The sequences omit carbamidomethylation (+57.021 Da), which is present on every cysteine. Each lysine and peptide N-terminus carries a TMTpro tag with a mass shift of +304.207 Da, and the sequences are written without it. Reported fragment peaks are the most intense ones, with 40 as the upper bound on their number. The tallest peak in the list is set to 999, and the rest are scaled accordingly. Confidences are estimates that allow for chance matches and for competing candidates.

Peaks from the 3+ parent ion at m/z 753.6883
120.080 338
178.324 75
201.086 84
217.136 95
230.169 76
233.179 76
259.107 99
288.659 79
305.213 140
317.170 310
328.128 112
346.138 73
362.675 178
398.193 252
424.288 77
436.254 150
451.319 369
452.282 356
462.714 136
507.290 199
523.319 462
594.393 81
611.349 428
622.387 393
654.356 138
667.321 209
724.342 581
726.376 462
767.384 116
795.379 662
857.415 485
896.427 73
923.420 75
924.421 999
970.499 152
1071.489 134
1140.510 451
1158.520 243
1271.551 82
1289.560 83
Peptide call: MACGAEFSMIMDCK, very high, 99%
Modifications: only the fixed ones | Molecular formula: C82[13C]14H157N19[15N]4O28S5 | Precursor error: -4.1 ppm | Share of listed intensity explained: 67% | Cleavages seen: 13 of 13 | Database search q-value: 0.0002 | From protein: Protein RCC2 (RCC2, Q9P258) | Position in protein: 259-272
Assigned peaks:
- b6+, 924.421
- b5+, 795.379
- b4+, 724.342
- y4+, 857.415
- y3+, 726.376
- b8-H2O+, 1140.510
- y2+, 611.349
- y1+, 451.319
- imm F, 120.080
- b8+, 1158.520
- b3+, 667.321
- b2+, 507.290
- y5+, 970.499
- b1+, 436.254
- cleaved tag, 305.213
- b7+, 1071.489
- a5+, 767.384
- int. AE, 201.086
- b9+, 1289.560
- b9-H2O+, 1271.551
- a6+, 896.427

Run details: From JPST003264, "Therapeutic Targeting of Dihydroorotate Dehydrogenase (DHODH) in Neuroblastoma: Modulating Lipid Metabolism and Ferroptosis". Material from Homo sapiens was analysed. Proteins were cut into peptides with trypsin. The instrument was Orbitrap Fusion Lumos, and the fragmentation method was HCD.